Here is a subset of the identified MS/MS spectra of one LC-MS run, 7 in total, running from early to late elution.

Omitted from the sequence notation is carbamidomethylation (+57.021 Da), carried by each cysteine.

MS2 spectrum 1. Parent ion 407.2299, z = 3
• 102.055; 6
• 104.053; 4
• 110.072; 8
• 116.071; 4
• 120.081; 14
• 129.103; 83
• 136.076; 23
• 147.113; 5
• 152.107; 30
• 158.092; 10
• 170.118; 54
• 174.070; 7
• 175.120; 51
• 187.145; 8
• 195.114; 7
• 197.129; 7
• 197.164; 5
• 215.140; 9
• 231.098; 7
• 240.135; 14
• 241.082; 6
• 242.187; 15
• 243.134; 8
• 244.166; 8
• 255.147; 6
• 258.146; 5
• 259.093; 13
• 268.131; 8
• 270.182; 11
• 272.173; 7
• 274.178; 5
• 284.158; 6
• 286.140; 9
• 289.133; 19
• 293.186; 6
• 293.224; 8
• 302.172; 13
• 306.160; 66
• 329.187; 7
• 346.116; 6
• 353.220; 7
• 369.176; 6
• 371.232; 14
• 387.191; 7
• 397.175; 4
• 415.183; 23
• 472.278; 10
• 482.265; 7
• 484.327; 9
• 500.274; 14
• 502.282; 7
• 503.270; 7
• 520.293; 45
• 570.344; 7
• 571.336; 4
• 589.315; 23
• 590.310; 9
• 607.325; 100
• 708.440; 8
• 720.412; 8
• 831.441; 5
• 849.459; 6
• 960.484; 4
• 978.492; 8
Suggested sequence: LKEEISK(+86.04)MR, high
Modifications: hydroxyisobutyrylation on K7
Peak assignments: y1 at 175.120 | y2 at 306.160 | y3 at 520.293 | y4 at 607.325 | y5 at 720.412 | y6 at 849.459 | y7 at 978.492 | b2 at 242.187 | b3 at 371.232 | b4 at 500.274 | y1-NH3 at 158.092 | y2-NH3 at 289.133 | y3-H2O at 502.282 | y3-NH3 at 503.270 | y4-H2O at 589.315 | y6-H2O at 831.441 | y7-H2O at 960.484 | b3-H2O at 353.220 | b4-H2O at 482.265 | a4 at 472.278 | EI-CO internal at 215.140 | EE-CO internal at 231.098 | KE-H2O internal at 240.135 | EE-H2O internal at 241.082 | EI internal at 243.134 | KE internal at 258.146 | EE internal at 259.093 | SK(+86.04)-CO internal at 274.178 | SK(+86.04) internal at 302.172 | KEE-H2O internal at 369.176 | KEE internal at 387.191 | Imm-E at 102.055 | Imm-M at 104.053

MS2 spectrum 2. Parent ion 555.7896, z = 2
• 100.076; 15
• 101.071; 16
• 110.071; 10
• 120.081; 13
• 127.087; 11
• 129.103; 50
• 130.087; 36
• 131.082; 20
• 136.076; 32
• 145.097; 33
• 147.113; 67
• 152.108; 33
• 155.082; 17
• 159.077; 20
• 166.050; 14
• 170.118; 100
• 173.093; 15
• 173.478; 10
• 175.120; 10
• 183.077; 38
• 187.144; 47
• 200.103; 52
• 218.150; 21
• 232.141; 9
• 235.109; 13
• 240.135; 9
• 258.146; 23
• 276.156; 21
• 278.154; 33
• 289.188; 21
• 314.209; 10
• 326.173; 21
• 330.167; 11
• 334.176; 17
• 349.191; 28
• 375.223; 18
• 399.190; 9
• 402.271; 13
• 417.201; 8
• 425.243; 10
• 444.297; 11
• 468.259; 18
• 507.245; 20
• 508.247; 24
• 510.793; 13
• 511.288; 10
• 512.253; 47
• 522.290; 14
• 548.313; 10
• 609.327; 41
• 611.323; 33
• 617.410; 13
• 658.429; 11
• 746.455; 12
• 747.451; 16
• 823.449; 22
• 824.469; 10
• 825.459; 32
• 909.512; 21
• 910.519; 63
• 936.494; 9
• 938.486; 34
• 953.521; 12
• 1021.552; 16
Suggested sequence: ATDK(+86.04)SFVEK, high
Modifications: hydroxyisobutyrylation on K4
Peak assignments: y1 at 147.113 | y2 at 276.156 | y3 at 375.223 | y4 at 522.290 | y5 at 609.327 | y7 at 938.486 | b2 at 173.093 | y1-H2O at 129.103 | y1-NH3 at 130.087 | y2-H2O at 258.146 | b2-H2O at 155.082 | a2 at 145.097 | SFV internal at 334.176 | DK(+86.04)S-H2O internal at 399.190 | DK(+86.04)S internal at 417.201 | K(+86.04)SFV internal at 548.313 | Imm-F at 120.081

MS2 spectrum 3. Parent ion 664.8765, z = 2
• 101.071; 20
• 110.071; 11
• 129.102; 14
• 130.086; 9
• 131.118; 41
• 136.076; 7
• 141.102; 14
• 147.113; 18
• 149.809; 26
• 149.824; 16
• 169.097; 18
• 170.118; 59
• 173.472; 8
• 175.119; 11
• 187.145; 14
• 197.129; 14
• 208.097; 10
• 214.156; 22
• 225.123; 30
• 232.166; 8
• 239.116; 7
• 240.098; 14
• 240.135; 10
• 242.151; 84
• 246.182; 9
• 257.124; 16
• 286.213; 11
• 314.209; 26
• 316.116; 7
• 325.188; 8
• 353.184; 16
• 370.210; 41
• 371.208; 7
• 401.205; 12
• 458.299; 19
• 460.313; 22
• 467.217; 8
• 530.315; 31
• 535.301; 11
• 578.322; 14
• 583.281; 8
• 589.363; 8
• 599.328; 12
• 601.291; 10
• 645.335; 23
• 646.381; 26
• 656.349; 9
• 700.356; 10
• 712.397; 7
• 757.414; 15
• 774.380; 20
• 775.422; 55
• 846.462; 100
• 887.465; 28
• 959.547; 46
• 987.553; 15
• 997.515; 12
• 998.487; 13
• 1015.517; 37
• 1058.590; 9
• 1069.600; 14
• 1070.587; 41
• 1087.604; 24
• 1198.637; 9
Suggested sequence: IQQIAEGEK(+86.04)VK, high
Modifications: hydroxyisobutyrylation on K9
Peak assignments: y1 at 147.113 | y2 at 246.182 | y3 at 460.313 | y4 at 589.363 | y5 at 646.381 | y6 at 775.422 | y7 at 846.462 | y8 at 959.547 | y9 at 1087.604 | b2 at 242.151 | b3 at 370.210 | y1-H2O at 129.102 | y1-NH3 at 130.086 | y6-H2O at 757.414 | y9-H2O at 1069.600 | y9-NH3 at 1070.587 | y9-H2O²⁺ at 535.301 | y10-NH3 at 1198.637 | y10-H2O²⁺ at 599.328 | b2-NH3 at 225.123 | b3-NH3 at 353.184 | a2 at 214.156 | QQ internal at 257.124 | K(+86.04)V-CO internal at 286.213 | K(+86.04)V internal at 314.209 | EGE internal at 316.116 | GEK(+86.04) internal at 401.205 | Imm-Q at 101.071

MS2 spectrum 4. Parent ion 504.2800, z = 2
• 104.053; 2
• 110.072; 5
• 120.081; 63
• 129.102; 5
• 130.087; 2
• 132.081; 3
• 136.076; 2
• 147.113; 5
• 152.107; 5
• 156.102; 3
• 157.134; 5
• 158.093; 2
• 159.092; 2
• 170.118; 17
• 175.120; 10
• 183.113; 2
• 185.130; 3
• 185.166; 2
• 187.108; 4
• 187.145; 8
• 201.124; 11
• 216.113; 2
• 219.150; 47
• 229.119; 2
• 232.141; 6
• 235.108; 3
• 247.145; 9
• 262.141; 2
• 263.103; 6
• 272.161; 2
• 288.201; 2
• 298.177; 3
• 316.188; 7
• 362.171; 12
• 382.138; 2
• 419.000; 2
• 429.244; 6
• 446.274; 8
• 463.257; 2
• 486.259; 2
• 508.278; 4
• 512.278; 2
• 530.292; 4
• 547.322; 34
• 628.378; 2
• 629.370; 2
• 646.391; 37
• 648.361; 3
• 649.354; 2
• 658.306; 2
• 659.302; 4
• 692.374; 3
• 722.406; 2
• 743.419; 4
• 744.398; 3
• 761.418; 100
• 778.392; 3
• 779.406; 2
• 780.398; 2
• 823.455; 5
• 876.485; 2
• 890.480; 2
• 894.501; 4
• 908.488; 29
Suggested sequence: VFDVTK(+86.04)GR, high
Modifications: hydroxyisobutyrylation on K6
Peak assignments: y1 at 175.120 | y2 at 232.141 | y3 at 446.274 | y4 at 547.322 | y5 at 646.391 | y6 at 761.418 | y7 at 908.488 | b2 at 247.145 | b3 at 362.171 | y1-NH3 at 158.093 | y3-NH3 at 429.244 | y4-NH3 at 530.292 | y5-H2O at 628.378 | y5-NH3 at 629.370 | y6-NH3 at 744.398 | y7-H2O at 890.480 | a2 at 219.150 | VT-H2O internal at 183.113 | VT internal at 201.124 | FD-CO internal at 235.108 | FD internal at 263.103 | K(+86.04)G internal at 272.161 | TK(+86.04)-H2O internal at 298.177 | TK(+86.04) internal at 316.188 | Imm-F at 120.081

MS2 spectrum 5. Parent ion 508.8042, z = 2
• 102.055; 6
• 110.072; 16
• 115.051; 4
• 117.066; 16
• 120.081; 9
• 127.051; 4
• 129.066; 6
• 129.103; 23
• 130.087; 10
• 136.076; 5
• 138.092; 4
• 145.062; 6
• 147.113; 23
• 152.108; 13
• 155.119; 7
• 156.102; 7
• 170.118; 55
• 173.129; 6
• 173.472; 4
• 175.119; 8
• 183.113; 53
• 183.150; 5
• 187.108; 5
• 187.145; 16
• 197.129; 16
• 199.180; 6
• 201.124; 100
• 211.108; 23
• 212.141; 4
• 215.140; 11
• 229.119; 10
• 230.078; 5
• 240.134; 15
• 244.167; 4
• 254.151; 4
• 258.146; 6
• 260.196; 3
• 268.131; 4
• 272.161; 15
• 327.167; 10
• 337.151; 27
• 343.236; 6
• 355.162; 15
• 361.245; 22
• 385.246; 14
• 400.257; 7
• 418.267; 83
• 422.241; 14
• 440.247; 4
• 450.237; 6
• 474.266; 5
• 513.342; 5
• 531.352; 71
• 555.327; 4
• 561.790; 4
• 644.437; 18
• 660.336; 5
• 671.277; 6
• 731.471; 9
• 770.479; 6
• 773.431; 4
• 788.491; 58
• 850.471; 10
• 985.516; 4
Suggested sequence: EVGSIIGK(+86.04)K, high
Modifications: hydroxyisobutyrylation on K8
Peak assignments: y1 at 147.113 | y2 at 361.245 | y3 at 418.267 | y4 at 531.352 | y5 at 644.437 | y6 at 731.471 | y7 at 788.491 | b2 at 229.119 | y1-H2O at 129.103 | y1-NH3 at 130.087 | y2-H2O at 343.236 | y3-H2O at 400.257 | y4-H2O at 513.342 | y7-H2O at 770.479 | b2-H2O at 211.108 | b3-H2O at 268.131 | b4-H2O at 355.162 | a1 at 102.055 | a2 at 201.124 | a3 at 258.146 | GS-CO internal at 117.066 | GS-H2O internal at 127.051 | GS internal at 145.062 | GK(+86.04)-CO internal at 244.167 | GK(+86.04) internal at 272.161 | IGK(+86.04) internal at 385.246

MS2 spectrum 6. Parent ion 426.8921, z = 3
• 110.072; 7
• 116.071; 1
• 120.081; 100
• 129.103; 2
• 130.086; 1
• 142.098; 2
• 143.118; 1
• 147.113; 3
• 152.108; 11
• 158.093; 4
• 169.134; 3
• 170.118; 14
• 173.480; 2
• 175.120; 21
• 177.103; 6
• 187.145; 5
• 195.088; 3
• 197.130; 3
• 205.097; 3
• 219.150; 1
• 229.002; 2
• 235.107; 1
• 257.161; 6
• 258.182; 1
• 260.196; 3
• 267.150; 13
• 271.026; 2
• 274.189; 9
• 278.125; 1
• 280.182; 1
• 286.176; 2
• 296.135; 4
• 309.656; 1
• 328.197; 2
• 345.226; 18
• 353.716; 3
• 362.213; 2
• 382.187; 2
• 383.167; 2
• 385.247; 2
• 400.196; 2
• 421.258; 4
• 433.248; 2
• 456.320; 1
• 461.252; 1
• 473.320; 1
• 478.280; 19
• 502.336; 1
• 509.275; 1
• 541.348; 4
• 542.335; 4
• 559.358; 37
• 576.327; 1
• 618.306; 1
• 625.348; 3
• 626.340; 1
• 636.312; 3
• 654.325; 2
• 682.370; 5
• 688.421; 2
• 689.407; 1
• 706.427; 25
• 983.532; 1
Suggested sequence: TGHSK(+86.04)GFGFVR, high
Modifications: hydroxyisobutyrylation on K5
Peak assignments: y1 at 175.120 | y2 at 274.189 | y3 at 421.258 | y4 at 478.280 | y5 at 625.348 | y6 at 682.370 | y8 at 983.532 | b3 at 296.135 | b4 at 383.167 | b6 at 654.325 | y1-NH3 at 158.093 | y2-NH3 at 257.161 | y4-NH3 at 461.252 | b3-H2O at 278.125 | b6-H2O at 636.312 | GF-CO internal at 177.103 | GH internal at 195.088 | GF internal at 205.097 | Imm-H at 110.072 | Imm-F at 120.081

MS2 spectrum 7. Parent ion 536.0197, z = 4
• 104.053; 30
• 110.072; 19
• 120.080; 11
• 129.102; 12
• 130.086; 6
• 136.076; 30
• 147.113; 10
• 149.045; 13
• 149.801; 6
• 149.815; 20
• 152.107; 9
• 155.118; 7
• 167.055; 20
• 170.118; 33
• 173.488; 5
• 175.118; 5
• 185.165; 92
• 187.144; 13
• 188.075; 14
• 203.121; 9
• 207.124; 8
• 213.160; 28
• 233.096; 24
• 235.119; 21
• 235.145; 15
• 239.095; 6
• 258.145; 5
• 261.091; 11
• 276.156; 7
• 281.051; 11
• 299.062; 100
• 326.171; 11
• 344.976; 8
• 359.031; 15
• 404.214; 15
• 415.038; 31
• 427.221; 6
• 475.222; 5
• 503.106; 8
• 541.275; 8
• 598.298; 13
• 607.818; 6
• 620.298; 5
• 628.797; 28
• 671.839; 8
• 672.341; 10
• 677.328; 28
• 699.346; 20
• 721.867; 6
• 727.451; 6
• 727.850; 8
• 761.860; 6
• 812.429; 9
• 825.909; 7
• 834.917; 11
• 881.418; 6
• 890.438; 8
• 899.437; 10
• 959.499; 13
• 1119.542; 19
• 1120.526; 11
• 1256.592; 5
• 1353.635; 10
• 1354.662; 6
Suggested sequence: LVMEK(+86.04)TPHCFLTGHGAEK, high
Modifications: hydroxyisobutyrylation on K5
Peak assignments: y1 at 147.113 | y2 at 276.156 | y4 at 404.214 | y5 at 541.275 | y6 at 598.298 | y7 at 699.346 | y8 at 812.429 | y9 at 959.499 | y10 at 1119.542 | y11 at 1256.592 | y11²⁺ at 628.797 | y12 at 1353.635 | y12²⁺ at 677.328 | y13²⁺ at 727.850 | y14²⁺ at 834.917 | y15²⁺ at 899.437 | b2 at 213.160 | b11²⁺ at 721.867 | y1-H2O at 129.102 | y1-NH3 at 130.086 | y2-H2O at 258.145 | y14-H2O²⁺ at 825.909 | y15-H2O²⁺ at 890.438 | a2 at 185.165 | PH-CO internal at 207.124 | ME-CO internal at 233.096 | PH internal at 235.119 | ME internal at 261.091 | MEK(+86.04) internal at 475.222 | Imm-M at 104.053 | Imm-H at 110.072 | Imm-F at 120.080

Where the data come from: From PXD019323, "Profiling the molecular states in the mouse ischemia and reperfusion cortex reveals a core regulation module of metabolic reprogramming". Organism(s): Mus musculus. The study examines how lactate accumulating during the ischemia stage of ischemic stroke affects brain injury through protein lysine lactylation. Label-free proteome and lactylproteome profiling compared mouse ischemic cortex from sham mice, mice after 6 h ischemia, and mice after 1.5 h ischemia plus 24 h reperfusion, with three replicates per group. Proteolysis: trypsin. Instrument and fragmentation method: Q Exactive Plus, HCD.